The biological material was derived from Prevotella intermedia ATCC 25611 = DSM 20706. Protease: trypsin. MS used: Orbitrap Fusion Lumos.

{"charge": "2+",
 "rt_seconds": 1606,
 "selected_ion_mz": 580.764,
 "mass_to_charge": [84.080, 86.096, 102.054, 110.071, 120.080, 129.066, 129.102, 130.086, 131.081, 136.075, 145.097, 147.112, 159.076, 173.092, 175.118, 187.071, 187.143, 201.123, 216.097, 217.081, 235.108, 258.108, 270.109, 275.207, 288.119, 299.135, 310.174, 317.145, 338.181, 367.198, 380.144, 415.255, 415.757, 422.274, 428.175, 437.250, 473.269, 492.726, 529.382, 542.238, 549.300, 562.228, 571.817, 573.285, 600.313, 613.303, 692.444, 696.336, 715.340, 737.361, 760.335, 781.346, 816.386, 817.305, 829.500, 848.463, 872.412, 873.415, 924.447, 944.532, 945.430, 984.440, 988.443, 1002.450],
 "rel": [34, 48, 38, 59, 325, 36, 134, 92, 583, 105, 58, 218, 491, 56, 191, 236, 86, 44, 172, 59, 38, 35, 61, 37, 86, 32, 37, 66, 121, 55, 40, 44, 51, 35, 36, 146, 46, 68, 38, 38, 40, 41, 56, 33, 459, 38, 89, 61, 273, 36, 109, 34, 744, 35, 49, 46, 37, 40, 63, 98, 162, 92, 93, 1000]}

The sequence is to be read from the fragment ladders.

With m/z 580.764 and charge 2+, the precursor has a neutral mass of 1159.513 Da.

The y ions, taken from the C-terminus, build up from water plus a proton (19.018):
y1 175.118: +156.100 = R
y2 338.181: +163.063 = Y
y3 437.250: +99.069 = V
y4 600.313: +163.063 = Y
y5 715.340: +115.027 = D
y6 816.386: +101.046 = T
y7 945.430: +129.044 = E
y8 1002.450: +57.020 = G
Remainder from the last y ion to MH+: 158.07 = a gap (could be A + S, or G + T, in either order)

Series: b; read from: N-terminus; start: a proton (1.007):
b2 159.076: +158.069 = a gap (could be A + S, or G + T, in either order)
b3 216.097: +57.021 = G

Putting the steps together: {158.069}GETDYVYR. This is not a full sequence.

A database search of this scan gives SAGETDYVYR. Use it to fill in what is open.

- SA: calculated 158.069, observed 158.069
Calculated mass 1159.515 Da; observed 1159.513 Da.

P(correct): 99%
Fragment ions:
102.054,E immonium
129.066,int AG
131.081,a2
136.075,Y immonium
159.076,b2
175.118,y1
187.071,int GE
216.097,b3
217.081,int TD
258.108,int AGE
338.181,y2
380.144,int TDY
428.175,b5-H2O
437.250,y3
492.726,y8-H2O++
600.313,y4
715.340,y5
816.386,y6
945.430,y7
984.440,y8-H2O
1002.450,y8
Apparently also in the isolation window: ATDIM[Oxidation]M[Oxidation]VGYK [z=2] - y1 147.112, b2 173.092, b3 288.119, y2 310.174, y3 367.198, y5 613.303, y6 760.335, y7 873.415, y8 988.443